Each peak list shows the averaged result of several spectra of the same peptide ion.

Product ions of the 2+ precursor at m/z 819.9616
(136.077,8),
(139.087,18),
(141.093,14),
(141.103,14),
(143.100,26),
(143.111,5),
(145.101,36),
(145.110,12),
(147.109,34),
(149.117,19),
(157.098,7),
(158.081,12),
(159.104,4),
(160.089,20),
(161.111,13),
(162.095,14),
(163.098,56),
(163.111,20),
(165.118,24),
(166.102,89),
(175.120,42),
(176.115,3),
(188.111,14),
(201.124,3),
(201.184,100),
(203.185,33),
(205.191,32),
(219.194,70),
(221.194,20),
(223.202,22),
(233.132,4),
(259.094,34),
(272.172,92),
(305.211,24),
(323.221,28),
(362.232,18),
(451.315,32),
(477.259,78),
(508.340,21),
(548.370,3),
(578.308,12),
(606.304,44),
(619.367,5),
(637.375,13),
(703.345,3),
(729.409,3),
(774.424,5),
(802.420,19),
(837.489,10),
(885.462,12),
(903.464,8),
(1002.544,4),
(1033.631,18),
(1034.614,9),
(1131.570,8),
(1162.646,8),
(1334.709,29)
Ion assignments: y1 +K(+304.21) = 451.32, y2 +G = 508.34, y3 +E = 637.38, y5 +TV = 837.49, y7 +PV = 1033.63, y8 +E = 1162.65, b1 +(+304.21)-G = 362.23, b2 +D = 477.26, b3 +E = 606.30, b4 +P = 703.35, b5 +V = 802.42, b6 +T = 903.46, b7 +V = 1002.54, b8 +E = 1131.57, y3-18 = 619.37, b6-18 = 885.46, a3 = 578.31, a5 = 774.42, cleaved tag = 305.21
First choice: (+304.21)-GDEPVTVEGK(+304.21) (99%)
PTMs: an iTRAQ 8-plex tag on the N-terminus and an iTRAQ 8-plex tag on K10
Chemical formula: C57[13C]14H119N17[15N]2O24
Monoisotopic mass: 1637.9086 Da
Bonds covered: 9 of 9
Protein match: Sulfite reductase [NADPH] flavoprotein alpha-component (cysJ, P38038)
Residues: 298-307
Species: Escherichia coli

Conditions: Material from Escherichia coli was analysed. Peptide fragmentation: HCD.